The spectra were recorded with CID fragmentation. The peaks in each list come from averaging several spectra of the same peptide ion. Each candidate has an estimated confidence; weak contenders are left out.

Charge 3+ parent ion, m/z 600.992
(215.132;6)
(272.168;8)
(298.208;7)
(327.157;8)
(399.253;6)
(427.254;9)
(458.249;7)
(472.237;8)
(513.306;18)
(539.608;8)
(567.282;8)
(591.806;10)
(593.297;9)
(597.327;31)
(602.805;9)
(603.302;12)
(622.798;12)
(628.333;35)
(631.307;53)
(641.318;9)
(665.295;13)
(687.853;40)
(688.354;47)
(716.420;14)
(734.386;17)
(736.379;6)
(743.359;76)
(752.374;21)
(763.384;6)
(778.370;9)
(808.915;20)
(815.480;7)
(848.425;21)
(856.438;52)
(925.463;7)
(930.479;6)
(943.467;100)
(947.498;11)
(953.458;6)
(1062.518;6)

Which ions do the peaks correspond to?
y7 597.327
y8 734.386
y9 848.425
y10 947.498
y11 1062.518
y12^2+ 567.282
y14^2+ 631.307
y15^2+ 687.853
y16^2+ 752.374
y17^2+ 808.915
y17^3+ 539.608
b3 298.208
b4 427.254
b12^2+ 602.805
y10-NH3 930.479
y14-NH3^2+ 622.798
y16-H2O^2+ 743.359
y18-H2O^2+ 856.438
a4 399.253
b12^2+ iso1 603.302
y15^2+ iso1 688.354

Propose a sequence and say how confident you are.
  ALLELGAADVNHPAGPAGK 0.99